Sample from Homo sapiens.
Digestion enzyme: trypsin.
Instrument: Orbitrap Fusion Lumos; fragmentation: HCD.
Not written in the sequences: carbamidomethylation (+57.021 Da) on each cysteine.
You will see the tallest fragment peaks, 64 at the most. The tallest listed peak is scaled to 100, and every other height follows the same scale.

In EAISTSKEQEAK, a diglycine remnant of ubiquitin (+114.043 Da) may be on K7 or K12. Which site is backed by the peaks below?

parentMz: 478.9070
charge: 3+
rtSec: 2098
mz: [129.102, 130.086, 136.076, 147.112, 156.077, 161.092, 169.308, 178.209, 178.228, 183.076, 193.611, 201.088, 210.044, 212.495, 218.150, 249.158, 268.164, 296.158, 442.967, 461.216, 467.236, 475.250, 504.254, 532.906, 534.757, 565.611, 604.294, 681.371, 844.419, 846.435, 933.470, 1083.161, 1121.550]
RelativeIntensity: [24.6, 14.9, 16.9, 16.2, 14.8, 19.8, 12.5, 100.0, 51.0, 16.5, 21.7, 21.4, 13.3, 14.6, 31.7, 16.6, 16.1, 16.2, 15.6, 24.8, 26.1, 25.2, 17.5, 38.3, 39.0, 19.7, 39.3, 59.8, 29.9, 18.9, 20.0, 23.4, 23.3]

The modification must be on K7, not on K12, to fit y2 at 218.150, y4 at 475.250 and y5 at 604.294. The site is K7, that is, EAISTSK[+114.0429]EQEAK.

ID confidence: 99%
Fragment annotation:
147.112,y1
218.150,y2
475.250,y4
604.294,y5
846.435,y6
933.470,y7
467.236,y7^2
1121.550,y9
201.088,b2
129.102,y1-18
130.086,y1-17
183.076,b2-18
296.158,b3-18